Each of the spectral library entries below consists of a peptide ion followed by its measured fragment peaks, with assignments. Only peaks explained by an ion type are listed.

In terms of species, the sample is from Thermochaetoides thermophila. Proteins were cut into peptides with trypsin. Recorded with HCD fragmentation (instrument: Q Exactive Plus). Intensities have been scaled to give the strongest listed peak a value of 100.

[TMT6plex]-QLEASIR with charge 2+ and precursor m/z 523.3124
158.092 19 y1-NH3
175.119 91 y1
230.170 58 whole tag
271.175 15 y2-NH3
330.233 12 a1
358.228 34 b1
446.271 47 y4
471.311 21 b2
514.310 19 prec-H2O++
514.804 19 prec-NH3++
572.359 7 a3
575.314 12 y5
600.354 62 b3
671.392 45 b4
688.398 42 y6
730.429 9 a5
740.414 36 b5-H2O
758.423 100 b5
853.498 13 b6-H2O
Chance of being right: 95%

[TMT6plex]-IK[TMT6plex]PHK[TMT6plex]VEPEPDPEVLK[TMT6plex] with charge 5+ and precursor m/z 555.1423
110.071 5 imm H
199.107 8 int. EP-CO
213.087 7 int. PD
227.102 20 int. EP
230.170 18 whole tag
350.759 4 b2++
376.275 51 y1
407.764 6 y5++
431.298 4 b5+++
439.182 5 int. PEPD
464.320 6 b6+++
489.359 57 y2
507.335 25 b7+++
582.700 38 b9+++
588.427 28 y3
615.051 5 b10+++
653.393 100 b11+++
685.745 6 b12+++
699.462 4 y4-H2O
717.471 6 y4
728.759 17 b13+++
760.500 13 b7++
873.547 10 b9++
979.587 11 b11++
Chance of being right: 99%

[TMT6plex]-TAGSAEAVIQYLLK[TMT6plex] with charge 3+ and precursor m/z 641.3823
136.075 8 imm Y
230.169 7 whole tag
242.149 13 int. IQ
264.133 3 int. QY-CO
292.129 3 int. QY
376.275 50 y1
405.212 5 int. IQY
489.359 68 y2
546.308 6 b4
602.443 48 y3
617.344 13 b5
746.387 43 b6
765.506 53 y4
789.429 3 a7
817.424 100 b7
876.539 11 y5-NH3
888.498 4 a8
893.565 28 y5
916.492 82 b8
1006.648 9 y6
1029.576 20 b9
1157.635 8 b10
Chance of being right: 99%

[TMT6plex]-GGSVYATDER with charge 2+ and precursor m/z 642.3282
112.087 3 imm R-NH3
136.075 3 imm Y
158.092 4 y1-NH3
175.118 26 y1
230.170 10 whole tag
286.150 3 y2-H2O
287.134 4 y2-NH3
287.190 3 b1
304.161 100 y2
344.211 2 b2
402.159 2 y3-NH3
431.244 6 b3
502.317 7 a4
503.209 3 y4-NH3
530.312 19 b4
591.272 2 y5
633.318 7 prec-H2O++
665.379 3 a5
693.375 20 b5
754.335 4 y6
764.413 18 b6
865.461 7 b7
962.472 3 b8-H2O
980.487 82 b8
997.461 3 y9
1109.522 8 b9
Chance of being right: 90%

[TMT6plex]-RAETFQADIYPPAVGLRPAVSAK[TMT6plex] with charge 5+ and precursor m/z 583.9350
136.075 27 imm Y
141.102 4 int. PA-CO
169.097 4 int. PA
230.170 4 whole tag
376.275 7 y1
447.312 3 y2
465.627 4 y12+++
481.765 6 b6++
497.978 19 y13+++
517.284 4 b7++
534.344 4 y3
564.358 9 y9++
574.798 100 b8++
613.892 12 y10++
631.340 30 b9++
649.410 16 y11++
689.428 2 y12-NH3++
697.937 62 y12++
712.872 15 b10++
737.954 2 y13-NH3++
746.464 26 y13++
801.503 6 y6
1148.589 11 b8
1261.668 3 b9
Chance of being right: 99%

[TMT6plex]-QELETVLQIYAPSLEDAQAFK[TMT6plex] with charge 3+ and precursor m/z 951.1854
136.075 10 imm Y
230.169 9 whole tag
242.149 23 int. LQ
376.274 29 y1
427.217 9 int. PSLE
523.343 40 y2
542.243 10 int. PSLED
594.380 40 y3
600.354 9 b3
667.859 15 y10++
722.439 23 y4
729.396 24 b4
793.476 28 y5
812.438 26 b5-H2O
830.444 53 b5
908.503 24 y6
911.501 18 b6-H2O
929.513 100 b6
1037.544 28 y7
1042.595 52 b7
1150.629 6 y8
1170.653 59 b8
1237.659 9 y9
1283.740 20 b9
1316.698 6 y10-H2O
1334.712 86 y10
1405.750 14 y11
1446.800 9 b10
1568.809 7 y12
Chance of being right: 99%